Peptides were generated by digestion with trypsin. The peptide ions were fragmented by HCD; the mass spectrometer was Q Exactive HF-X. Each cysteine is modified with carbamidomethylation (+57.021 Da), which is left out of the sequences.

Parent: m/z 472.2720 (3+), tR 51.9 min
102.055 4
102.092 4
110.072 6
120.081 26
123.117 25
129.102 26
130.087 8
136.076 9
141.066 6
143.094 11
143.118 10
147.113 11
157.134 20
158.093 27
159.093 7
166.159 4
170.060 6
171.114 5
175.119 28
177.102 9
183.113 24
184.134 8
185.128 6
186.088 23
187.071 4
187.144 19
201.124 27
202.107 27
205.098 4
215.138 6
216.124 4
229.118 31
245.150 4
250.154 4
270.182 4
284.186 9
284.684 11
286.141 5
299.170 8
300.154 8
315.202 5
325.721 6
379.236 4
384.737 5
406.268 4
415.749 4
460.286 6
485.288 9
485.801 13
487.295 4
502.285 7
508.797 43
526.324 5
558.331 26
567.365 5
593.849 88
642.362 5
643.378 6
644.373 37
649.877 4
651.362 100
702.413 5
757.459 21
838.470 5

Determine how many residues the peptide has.
13 residues.

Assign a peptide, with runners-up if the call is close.
IDAVASRLETAIR
Confidence: 99%

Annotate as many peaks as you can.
[(102.06, "imm(E)"), (143.12, "AV-CO internal"), (157.13, "AI-CO internal"), (158.09, "y1-NH3+"), (171.11, "AV internal"), (175.12, "y1+"), (185.13, "AI internal"), (187.07, "DA internal"), (201.12, "a2+"), (229.12, "b2+"), (286.14, "DAV internal"), (300.15, "b3+"), (460.29, "y4+"), (508.80, "y9++"), (558.33, "y10++"), (593.85, "y11++"), (642.36, "y12-H2O++"), (651.36, "y12++"), (702.41, "y6+")]